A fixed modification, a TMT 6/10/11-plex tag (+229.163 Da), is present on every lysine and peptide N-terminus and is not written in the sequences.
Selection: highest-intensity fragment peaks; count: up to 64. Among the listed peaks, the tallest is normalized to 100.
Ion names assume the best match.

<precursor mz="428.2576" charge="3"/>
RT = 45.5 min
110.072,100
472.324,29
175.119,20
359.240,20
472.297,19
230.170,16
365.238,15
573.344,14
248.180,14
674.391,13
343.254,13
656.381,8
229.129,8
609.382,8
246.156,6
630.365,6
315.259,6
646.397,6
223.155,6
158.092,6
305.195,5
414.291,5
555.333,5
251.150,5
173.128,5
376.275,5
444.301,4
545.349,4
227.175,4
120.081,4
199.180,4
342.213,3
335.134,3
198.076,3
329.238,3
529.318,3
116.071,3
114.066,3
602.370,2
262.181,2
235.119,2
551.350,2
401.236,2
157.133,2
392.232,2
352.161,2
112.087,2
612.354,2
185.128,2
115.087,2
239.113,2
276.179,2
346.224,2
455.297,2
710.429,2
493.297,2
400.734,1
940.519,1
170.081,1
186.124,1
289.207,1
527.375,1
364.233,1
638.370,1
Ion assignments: 175.119 = y1 +R | 246.156 = y2 +A | 359.240 = y3 +L | 472.324 = y4 +L | 609.382 = y5 +H | 305.195 = y5++ | 710.429 = y6 +T | 940.519 = y8 +ET | 343.254 = b1 +L | 472.297 = b2 +E | 573.344 = b3 +T | 674.391 = b4 +T | 158.092 = y1-NH3 | 229.129 = y2-NH3 | 342.213 = y3-NH3 | 455.297 = y4-NH3 | 555.333 = b3-H2O | 656.381 = b4-H2O | 315.259 = a1 | 444.301 = a2 | 545.349 = a3 | 646.397 = a4 | 157.133 = internal LA-CO | 185.128 = internal LA | 199.180 = internal LL-CO | 223.155 = internal HL-CO | 227.175 = internal LL | 239.113 = internal TH | 251.150 = internal HL | 364.233 = internal HLL | 110.072 = imm(H) | 112.087 = imm(R-NH3) | 230.170 = intact tag
Putative peptide: LETTHLLAR
ID confidence: 0.99
Runners-up: n/a
Formula: C54[13C]4H100N15[15N]O16 | Monoisotopic mass: 1281.7608 Da | Precursor mass error: -7.6 ppm | Intensity explained: 78% | Backbone bonds with an ion: 8 of 8 | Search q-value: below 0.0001 | Precursor neutral mass: 1281.751 Da

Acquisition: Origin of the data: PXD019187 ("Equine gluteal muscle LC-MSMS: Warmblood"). Sampled organism(s): Equus caballus. Experimental condition: strain: Warmblood; material: gluteus medius muscle; mixed groups: myofibrillar myopathy and control horses in one TMT10 set; extract: RIPA buffer protein extract, tryptic peptides. Enzyme used for proteolysis: trypsin. The spectra were recorded on Q Exactive HF.